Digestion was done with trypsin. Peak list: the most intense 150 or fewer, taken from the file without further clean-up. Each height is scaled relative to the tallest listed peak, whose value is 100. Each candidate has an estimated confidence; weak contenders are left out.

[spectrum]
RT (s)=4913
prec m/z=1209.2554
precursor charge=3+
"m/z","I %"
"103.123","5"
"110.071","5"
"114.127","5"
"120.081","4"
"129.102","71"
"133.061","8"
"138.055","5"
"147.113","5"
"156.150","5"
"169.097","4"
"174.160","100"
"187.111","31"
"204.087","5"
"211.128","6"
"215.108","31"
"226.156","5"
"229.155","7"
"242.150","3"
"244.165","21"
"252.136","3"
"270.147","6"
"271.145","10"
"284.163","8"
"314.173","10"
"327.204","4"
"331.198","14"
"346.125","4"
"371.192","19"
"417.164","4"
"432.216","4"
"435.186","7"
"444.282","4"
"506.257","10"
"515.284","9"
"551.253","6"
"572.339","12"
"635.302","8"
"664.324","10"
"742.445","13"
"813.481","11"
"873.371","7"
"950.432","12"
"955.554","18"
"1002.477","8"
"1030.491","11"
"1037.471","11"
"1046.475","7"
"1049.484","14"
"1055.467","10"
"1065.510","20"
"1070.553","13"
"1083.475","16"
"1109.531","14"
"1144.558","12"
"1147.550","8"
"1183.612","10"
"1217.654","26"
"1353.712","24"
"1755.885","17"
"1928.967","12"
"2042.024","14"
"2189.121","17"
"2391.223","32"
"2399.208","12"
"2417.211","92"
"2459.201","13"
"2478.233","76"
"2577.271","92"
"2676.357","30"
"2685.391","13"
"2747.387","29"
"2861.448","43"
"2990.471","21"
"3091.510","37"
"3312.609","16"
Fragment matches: y1 +K 147.11, y2 +P 244.17, y3 +S 331.20, y4 +L 444.28, y5 +Q 572.34, y7 +GI 742.45, y8 +A 813.48, y10 +AA 955.55, y12 +FD 1217.65, y19 1928.97, y21 +FL 2189.12, y24 +SSD 2478.23, y25 +V 2577.27, y26 +V 2676.36, y27 +A 2747.39, y32 3312.61, y34^2 +VV 1755.89, b3 +DVV 314.17, b4 +G 371.19, b6 +YT 635.30, b10 1049.48, y1-18 129.10, y2-18 226.16, a2 187.11, int IQ 242.15, int TED 346.13, int TEDA 417.16, Imm-H 110.07, Imm-F 120.08
Putative IDs:
1. DVVGYTEDAVVSSDFLGDTHSTIFDAAAGIQLSPK	99%
Modified residues: none
Chemical formula: C160H245N39O57
Precursor mass error: -0.8 ppm
Matched intensity: 45%
Neutral mass: 3624.744 Da
Residues the ladder does not order: Y5-T6, E7-D8, S12-D14, F15-L16, G17-I23, F24-D25, G29-I30